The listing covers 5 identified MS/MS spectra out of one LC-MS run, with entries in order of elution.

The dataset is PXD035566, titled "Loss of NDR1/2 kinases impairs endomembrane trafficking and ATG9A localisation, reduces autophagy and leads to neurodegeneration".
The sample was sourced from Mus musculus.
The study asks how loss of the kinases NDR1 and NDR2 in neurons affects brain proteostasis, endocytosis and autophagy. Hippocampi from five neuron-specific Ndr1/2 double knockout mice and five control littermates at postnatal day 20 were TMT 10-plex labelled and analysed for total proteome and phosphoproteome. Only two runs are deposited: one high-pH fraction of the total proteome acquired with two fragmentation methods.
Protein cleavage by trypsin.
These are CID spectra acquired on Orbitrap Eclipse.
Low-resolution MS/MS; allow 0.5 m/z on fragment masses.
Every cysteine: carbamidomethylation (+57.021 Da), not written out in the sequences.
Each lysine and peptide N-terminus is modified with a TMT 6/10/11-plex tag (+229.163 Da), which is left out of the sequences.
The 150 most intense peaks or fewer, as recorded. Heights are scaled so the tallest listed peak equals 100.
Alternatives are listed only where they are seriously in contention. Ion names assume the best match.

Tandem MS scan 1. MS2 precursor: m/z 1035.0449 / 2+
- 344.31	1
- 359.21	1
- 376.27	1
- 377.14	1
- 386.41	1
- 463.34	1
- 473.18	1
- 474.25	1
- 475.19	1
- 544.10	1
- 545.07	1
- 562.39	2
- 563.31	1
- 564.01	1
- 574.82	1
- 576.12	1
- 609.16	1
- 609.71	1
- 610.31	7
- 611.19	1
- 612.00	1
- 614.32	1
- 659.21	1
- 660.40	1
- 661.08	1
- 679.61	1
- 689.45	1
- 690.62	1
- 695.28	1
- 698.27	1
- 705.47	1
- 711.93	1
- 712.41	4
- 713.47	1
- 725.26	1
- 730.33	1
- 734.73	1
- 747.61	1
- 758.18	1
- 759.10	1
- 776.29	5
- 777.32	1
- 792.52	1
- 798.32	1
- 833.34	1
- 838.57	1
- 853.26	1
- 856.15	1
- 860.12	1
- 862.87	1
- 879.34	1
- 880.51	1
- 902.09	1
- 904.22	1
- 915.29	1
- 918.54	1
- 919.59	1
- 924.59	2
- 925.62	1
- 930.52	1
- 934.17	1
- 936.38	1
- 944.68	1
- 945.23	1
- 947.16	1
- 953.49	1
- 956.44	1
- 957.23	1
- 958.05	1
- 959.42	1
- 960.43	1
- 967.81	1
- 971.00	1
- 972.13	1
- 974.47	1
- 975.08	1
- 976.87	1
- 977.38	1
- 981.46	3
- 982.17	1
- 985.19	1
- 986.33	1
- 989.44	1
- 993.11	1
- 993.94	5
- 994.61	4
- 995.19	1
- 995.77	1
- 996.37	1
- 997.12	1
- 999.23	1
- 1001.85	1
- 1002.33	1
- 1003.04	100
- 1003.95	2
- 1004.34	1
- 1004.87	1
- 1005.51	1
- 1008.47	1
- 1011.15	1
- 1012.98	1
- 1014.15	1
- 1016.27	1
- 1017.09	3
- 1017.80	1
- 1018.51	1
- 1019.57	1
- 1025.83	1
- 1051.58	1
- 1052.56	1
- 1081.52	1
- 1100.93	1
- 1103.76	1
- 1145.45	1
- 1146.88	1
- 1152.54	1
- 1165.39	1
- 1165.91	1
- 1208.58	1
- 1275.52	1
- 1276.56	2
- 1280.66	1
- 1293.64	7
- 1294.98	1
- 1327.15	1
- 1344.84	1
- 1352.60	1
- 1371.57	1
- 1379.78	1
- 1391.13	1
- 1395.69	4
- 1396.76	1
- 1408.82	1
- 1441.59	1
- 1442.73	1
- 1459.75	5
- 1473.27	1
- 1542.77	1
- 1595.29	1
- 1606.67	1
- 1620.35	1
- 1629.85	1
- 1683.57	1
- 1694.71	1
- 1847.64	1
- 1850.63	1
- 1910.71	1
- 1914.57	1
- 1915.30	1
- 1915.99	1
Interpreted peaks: [(1293.64, "y9"), (610.31, "y3"), (1459.75, "b10"), (776.29, "b4"), (924.59, "y6"), (1276.56, "y9-NH3"), (925.62, "y6 M+1"), (777.32, "b4 M+1"), (611.19, "y3 M+1")]
Proposed peptides:
1. RM(ox)QDQLQAQDFSK (fairly confident, 90%)
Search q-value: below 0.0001 | Neutral mass: 2068.075 Da

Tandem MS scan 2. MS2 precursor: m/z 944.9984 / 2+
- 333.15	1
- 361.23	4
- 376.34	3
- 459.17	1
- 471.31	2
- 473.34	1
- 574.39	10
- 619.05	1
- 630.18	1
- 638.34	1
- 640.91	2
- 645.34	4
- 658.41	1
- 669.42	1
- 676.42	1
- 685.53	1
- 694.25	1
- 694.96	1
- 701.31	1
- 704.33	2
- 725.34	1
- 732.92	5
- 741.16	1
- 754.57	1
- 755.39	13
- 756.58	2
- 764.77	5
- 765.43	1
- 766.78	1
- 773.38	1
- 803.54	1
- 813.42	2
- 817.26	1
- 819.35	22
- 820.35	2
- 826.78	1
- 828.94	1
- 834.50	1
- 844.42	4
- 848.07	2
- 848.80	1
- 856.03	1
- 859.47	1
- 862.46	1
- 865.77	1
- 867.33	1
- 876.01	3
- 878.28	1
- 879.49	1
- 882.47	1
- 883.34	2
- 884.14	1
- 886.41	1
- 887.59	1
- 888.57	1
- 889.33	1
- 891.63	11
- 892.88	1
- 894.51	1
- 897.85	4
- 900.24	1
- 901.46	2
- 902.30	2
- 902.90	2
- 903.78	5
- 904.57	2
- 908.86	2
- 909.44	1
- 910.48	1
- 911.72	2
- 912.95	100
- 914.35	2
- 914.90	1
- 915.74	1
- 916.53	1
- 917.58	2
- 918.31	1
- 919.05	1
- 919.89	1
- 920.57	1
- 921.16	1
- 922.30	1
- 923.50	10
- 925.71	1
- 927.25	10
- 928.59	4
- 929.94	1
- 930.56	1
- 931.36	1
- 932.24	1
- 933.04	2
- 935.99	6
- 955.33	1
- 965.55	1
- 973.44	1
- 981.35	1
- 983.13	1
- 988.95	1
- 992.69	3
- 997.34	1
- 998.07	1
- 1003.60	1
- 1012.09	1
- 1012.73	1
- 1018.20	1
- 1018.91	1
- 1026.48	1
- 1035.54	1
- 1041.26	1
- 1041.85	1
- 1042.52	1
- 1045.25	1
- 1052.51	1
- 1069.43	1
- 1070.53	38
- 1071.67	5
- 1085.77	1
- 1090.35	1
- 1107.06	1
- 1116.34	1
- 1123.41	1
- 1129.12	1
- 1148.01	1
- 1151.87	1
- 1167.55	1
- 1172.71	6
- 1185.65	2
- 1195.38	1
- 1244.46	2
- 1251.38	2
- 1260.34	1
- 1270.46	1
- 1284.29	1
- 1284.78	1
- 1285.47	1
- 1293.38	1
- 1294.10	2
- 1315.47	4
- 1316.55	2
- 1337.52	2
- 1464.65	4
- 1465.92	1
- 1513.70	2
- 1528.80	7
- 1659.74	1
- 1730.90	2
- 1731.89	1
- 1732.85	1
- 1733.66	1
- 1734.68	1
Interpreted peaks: [(1070.53, "y8"), (819.35, "b5"), (755.39, "y5-H2O"), (574.39, "y3"), (1528.80, "y12"), (935.99, "precursor-H2O 2+"), (764.77, "y12 2+"), (1071.67, "y8 M+1"), (844.42, "y6"), (361.23, "b1"), (1315.47, "b10"), (645.34, "y4"), (376.34, "y1"), (1185.65, "y9"), (820.35, "b5 M+1"), (1316.55, "b10 M+1"), (756.58, "y5-H2O M+1")]
Proposed peptides:
1. MPM(ox)VDPEAQAPTK (confident, 99%)
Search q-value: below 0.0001 | Neutral mass: 1887.982 Da

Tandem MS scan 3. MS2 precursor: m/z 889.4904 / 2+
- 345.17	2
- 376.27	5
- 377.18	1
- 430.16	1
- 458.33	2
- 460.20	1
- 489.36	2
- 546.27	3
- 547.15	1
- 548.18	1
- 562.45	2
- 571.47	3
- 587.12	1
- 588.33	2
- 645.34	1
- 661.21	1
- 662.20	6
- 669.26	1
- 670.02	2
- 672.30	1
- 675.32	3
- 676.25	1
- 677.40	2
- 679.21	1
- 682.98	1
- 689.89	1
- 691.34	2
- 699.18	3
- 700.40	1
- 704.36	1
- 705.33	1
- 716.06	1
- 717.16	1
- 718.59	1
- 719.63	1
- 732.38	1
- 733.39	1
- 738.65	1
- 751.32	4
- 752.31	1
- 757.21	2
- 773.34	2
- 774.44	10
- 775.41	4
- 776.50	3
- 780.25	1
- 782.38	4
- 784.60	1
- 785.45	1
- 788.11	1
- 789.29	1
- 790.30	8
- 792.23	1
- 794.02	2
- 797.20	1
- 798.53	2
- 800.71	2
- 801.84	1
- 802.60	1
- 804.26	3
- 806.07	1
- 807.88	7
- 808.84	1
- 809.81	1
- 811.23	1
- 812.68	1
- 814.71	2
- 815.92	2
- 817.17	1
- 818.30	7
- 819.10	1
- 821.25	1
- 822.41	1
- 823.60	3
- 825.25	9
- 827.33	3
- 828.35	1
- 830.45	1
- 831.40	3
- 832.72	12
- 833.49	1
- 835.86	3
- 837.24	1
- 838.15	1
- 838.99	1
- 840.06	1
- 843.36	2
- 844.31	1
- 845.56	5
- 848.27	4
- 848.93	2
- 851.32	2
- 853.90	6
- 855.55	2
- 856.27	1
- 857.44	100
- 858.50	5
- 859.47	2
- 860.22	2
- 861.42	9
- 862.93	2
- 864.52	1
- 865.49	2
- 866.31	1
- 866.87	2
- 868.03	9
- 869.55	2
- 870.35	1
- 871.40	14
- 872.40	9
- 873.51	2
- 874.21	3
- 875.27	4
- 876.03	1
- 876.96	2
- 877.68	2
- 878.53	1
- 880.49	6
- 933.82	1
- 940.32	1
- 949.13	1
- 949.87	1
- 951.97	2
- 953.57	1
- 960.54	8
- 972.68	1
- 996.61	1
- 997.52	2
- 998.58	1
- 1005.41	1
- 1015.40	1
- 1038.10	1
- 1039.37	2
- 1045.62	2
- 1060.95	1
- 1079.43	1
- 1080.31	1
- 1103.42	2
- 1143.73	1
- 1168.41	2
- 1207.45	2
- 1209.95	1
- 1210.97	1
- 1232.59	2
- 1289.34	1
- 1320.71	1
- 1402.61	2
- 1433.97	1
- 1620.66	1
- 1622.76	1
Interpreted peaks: [(880.49, "precursor-H2O 2+"), (376.27, "y1"), (571.47, "b3"), (827.33, "b5"), (546.27, "y3"), (675.32, "y4"), (1402.61, "b10"), (1232.59, "b8"), (547.15, "y3 M+1"), (828.35, "b5 M+1"), (377.18, "y1 M+1"), (676.25, "y4 M+1")]
Proposed peptides:
1. DLLQQM(ox)EEGLK (fairly confident, 90%)
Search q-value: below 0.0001 | Neutral mass: 1776.966 Da

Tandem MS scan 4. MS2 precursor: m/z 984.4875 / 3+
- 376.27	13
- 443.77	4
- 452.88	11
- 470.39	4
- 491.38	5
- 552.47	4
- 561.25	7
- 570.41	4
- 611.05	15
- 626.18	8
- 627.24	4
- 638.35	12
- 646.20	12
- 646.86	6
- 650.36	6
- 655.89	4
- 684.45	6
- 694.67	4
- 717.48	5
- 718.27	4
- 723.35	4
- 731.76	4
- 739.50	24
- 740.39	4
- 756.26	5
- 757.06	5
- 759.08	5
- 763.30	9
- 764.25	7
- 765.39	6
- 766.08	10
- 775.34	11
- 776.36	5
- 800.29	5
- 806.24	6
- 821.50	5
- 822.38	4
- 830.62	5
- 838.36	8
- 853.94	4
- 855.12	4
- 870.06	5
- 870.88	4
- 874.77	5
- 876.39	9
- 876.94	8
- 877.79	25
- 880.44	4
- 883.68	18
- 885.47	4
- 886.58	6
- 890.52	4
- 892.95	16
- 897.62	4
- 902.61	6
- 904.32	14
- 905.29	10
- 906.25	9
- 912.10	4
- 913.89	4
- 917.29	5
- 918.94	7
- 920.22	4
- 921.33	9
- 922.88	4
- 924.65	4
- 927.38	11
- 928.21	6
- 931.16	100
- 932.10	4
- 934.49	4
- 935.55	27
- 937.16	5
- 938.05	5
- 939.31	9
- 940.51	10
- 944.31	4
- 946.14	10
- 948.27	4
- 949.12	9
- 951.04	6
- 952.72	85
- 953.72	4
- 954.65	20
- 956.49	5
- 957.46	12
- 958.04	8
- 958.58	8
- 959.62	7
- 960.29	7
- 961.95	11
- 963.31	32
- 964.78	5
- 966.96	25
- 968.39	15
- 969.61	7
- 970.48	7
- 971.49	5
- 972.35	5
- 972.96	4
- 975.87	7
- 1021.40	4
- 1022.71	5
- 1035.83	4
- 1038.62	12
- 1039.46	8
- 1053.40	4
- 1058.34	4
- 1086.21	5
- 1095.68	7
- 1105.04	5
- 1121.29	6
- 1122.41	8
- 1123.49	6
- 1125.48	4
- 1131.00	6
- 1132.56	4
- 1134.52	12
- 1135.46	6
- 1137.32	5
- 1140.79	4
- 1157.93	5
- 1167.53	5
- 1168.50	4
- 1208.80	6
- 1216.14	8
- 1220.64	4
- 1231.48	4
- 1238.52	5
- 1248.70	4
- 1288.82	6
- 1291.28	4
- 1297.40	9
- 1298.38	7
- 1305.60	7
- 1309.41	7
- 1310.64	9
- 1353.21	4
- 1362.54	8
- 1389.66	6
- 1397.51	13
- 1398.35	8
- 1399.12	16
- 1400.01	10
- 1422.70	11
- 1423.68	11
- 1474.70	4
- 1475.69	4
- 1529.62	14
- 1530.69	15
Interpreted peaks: [(739.50, "y9 2+"), (376.27, "y1"), (1038.62, "y14 2+"), (876.39, "b6"), (763.30, "b5"), (1297.40, "y19 2+"), (1475.69, "b11 M+1"), (1474.70, "b11")]
Proposed peptides:
1. EYGIALPCLLDADRYFCECK (fairly confident, 90%)
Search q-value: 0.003 | Neutral mass: 2950.441 Da

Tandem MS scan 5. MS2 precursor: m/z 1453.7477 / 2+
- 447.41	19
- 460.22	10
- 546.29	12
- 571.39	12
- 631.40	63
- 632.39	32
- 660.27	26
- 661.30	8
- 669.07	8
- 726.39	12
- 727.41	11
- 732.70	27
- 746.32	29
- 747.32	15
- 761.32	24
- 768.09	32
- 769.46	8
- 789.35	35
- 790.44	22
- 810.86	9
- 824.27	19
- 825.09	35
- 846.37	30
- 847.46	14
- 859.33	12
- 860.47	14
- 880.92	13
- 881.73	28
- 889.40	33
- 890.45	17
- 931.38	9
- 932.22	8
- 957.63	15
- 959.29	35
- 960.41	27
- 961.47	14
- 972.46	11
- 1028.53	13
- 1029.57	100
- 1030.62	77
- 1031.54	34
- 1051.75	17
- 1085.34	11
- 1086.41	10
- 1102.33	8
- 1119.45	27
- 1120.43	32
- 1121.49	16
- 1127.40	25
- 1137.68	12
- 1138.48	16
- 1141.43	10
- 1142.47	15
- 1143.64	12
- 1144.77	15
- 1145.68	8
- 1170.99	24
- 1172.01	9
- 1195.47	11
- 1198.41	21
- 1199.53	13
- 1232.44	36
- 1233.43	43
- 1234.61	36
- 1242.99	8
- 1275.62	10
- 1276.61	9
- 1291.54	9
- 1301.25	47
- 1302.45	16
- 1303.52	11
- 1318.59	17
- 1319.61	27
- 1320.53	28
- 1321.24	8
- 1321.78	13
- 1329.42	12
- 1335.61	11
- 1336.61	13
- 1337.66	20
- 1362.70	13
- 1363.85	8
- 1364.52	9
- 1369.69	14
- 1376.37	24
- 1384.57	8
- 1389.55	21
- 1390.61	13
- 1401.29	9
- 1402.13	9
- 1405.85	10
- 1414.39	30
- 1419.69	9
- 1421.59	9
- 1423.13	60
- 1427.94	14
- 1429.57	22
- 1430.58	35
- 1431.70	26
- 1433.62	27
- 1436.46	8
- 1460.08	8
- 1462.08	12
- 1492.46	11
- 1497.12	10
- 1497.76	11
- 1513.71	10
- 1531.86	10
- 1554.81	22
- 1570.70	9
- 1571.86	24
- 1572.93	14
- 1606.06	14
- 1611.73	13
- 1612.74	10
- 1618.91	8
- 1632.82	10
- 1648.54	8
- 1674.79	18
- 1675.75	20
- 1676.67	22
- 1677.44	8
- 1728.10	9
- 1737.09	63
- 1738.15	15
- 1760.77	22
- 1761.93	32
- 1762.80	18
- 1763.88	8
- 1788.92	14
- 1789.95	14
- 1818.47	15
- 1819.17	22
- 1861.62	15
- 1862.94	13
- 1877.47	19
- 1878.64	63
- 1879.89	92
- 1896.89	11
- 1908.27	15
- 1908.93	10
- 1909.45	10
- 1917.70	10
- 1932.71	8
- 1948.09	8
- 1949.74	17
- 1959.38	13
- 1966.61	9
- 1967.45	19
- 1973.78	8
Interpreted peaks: [(1029.57, "y8"), (1030.62, "y8 M+1"), (631.40, "y4"), (1232.44, "b9"), (959.29, "b7"), (1430.58, "b11-NH3"), (789.35, "b5"), (632.39, "y4 M+1"), (846.37, "b6"), (746.32, "y5"), (1320.53, "b10 M+1"), (1319.61, "b10"), (960.41, "b7 M+1"), (1119.45, "b8"), (660.27, "b4"), (1431.70, "b11-NH3 M+1"), (761.32, "a5"), (790.44, "b5 M+1"), (1429.57, "b11-H2O"), (1675.75, "y14 M+1"), (1674.79, "y14"), (747.32, "y5 M+1"), (847.46, "b6 M+1"), (1362.70, "y11"), (859.33, "y6"), (972.46, "y7"), (460.22, "b2"), (1275.62, "y10"), (931.38, "a7"), (1291.54, "a10"), (1276.61, "y10 M+1"), (1363.85, "y11 M+1"), (661.30, "b4 M+1"), (1948.09, "y16")]
Proposed peptides:
1. TEAEEGLCLSQPSMDGILDAIAK (confident, 99%)
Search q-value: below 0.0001 | Neutral mass: 2905.481 Da